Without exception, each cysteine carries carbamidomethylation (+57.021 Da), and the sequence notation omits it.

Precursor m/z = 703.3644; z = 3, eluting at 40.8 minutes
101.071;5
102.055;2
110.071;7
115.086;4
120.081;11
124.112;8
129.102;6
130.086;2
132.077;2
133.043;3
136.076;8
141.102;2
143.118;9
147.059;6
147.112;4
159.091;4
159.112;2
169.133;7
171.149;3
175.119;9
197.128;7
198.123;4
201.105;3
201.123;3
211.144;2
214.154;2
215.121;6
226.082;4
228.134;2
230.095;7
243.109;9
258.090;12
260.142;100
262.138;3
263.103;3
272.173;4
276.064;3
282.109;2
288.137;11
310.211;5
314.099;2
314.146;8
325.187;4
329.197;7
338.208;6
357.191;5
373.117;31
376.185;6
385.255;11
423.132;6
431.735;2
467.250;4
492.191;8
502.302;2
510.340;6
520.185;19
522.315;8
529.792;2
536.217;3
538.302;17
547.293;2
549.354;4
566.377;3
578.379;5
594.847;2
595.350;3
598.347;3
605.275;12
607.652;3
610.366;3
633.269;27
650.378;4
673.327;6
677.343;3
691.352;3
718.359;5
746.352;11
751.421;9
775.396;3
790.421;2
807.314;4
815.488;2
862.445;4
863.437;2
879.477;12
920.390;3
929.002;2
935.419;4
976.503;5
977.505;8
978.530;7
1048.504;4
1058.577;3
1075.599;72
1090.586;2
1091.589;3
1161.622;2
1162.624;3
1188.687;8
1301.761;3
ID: (+43.01)-MIPCDFLIPVQTQHPIR
Chance of being right: 0.99
Not ruled out: nothing close
PTMs: carbamylation on the N-terminus
Chemical formula: C94H150N26O25S2
Theoretical neutral mass: 2107.0707 Da
Mass error: +0.3 ppm
Cleavages seen: 12 of 16
Ions assigned: 101.07 = immonium Q; 110.07 = immonium H; 120.08 = immonium F; 133.04 = immonium C(cam); 147.06 = a1; 169.13 = int PV-CO; 175.12 = y1; 197.13 = int PV; 211.14 = int IP; 228.13 = int VQ; 230.10 = int PC-CO; 258.09 = int PC; 260.14 = a2; 263.10 = int DF; 276.06 = int CD; 288.14 = b2; 310.21 = int IPV; 325.19 = int PVQ; 357.19 = a3; 373.12 = int PCD; 376.19 = int DFL; 385.26 = y3; 423.13 = int CDF; 431.74 = y7-NH3^2; 520.19 = int PCDF; 522.32 = y4; 529.79 = y9-NH3^2; 536.22 = int CDFL; 538.30 = y9^2; 594.85 = y10^2; 595.35 = y10^2 13C; 607.65 = y15^3; 633.27 = int PCDFL; 650.38 = y5; 691.35 = int PVQTQH; 746.35 = int PCDFLI; 751.42 = y6; 807.31 = b6; 862.45 = y14^2; 879.48 = y7; 920.39 = b7; 978.53 = y8; 1058.58 = y9-NH3; 1075.60 = y9; 1188.69 = y10; 1301.76 = y11
Another precursor seems to contribute: NQAIWLLCTGAR, charge 2, m/z 701.87; its peaks: 243.11 = b2; 314.15 = b3; 677.34 = y6; 790.42 = y7; 976.50 = y8

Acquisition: The sample under study is from Homo sapiens. Recorded for this sample: run type: fraction series; strain: MHCC97H; material: cells; health: hepatocellular carcinoma; method: Q Exactive, data-dependent LC-MS/MS. The fragmentation method was HCD.